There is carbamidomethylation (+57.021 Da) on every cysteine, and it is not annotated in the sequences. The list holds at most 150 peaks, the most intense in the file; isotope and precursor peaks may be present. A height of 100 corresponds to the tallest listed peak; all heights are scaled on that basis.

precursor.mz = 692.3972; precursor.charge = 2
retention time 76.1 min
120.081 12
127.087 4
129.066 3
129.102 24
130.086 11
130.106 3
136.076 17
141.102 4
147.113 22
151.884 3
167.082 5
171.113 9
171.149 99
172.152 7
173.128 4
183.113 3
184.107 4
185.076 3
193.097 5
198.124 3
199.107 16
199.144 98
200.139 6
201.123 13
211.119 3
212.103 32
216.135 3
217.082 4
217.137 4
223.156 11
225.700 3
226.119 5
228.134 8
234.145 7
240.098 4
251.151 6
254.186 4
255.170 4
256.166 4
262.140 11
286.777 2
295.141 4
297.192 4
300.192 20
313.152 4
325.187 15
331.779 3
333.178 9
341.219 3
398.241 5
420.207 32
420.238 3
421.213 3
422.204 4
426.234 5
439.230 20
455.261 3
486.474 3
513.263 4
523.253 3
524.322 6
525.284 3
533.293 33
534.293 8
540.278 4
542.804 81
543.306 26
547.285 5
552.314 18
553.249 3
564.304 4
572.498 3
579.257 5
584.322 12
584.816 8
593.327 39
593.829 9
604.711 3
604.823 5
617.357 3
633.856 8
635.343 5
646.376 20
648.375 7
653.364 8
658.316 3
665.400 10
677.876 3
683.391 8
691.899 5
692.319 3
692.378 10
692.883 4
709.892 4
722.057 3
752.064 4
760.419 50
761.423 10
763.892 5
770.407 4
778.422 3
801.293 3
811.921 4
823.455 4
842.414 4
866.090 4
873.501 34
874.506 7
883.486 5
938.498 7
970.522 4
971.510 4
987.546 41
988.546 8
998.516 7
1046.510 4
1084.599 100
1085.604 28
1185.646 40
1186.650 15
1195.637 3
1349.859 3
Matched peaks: y1 +K (147.113), y2 +D (262.140), y3 +A (333.178), y4 +S (420.207), y5 +I (533.293), y6 +I (646.376), y7 +N (760.419), y8 +I (873.501), y9 +N (987.546), y10 +P (1084.599), y10++ (542.804), y11 +T (1185.646), y11++ (593.327), b2 +VV (199.144), b3 +T (300.192), y1-H2O (129.102), y1-NH3 (130.086), y9-NH3 (970.522), y11-H2O++ (584.322), y11-NH3++ (584.816), y12-H2O++ (633.856), a2 (171.149), precursor-H2O++ (683.391), internal TP-CO (171.113), internal VT-CO (173.128), internal VT-H2O (183.113), internal PN-CO (184.107), internal TP (199.107), internal NI-CO (200.139), internal VT (201.123), internal PN (212.103), internal NI (228.134), internal TPN-H2O (295.141), internal TPN (313.152), internal PNI (325.187), internal INI (341.219), internal TPNI (426.234), internal PNIN (439.230), internal NINI (455.261), internal PNINI (552.314), internal PNINII (665.400), y1-H2O isotope (130.106), a2 isotope (172.152), y4 isotope (421.213), y5 isotope (534.293), y10++ isotope (543.306), y11++ isotope (593.829), y7 isotope (761.423), y8 isotope (874.506), y9 isotope (988.546), y10 isotope (1085.604), y11 isotope (1186.650)
Likeliest peptide: VVTPNINIISADK (very high)
Elemental formula: C61H106N16O20 | Calculated mass: 1382.7769 Da | Share of listed intensity explained: 78% | Backbone bonds with an ion: 11 of 12 | Protein's organism: Trichoplusia ni | Precursor neutral mass: 1382.780 Da

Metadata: The sample is from Trichoplusia ni. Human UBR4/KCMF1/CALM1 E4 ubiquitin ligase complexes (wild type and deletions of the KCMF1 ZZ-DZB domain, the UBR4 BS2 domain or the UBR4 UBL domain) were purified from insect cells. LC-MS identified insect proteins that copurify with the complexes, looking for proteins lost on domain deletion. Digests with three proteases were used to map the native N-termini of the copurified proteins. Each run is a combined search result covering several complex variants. Recorded for this sample: strain: High Five cells; material: purified recombinant human UBR4/KCMF1/CALM1 complex with copurified insect proteins; extract: HisTrap affinity and size-exclusion purification. Cleaved with trypsin. The spectra come from Orbitrap Exploris 480, and fragmentation was by HCD.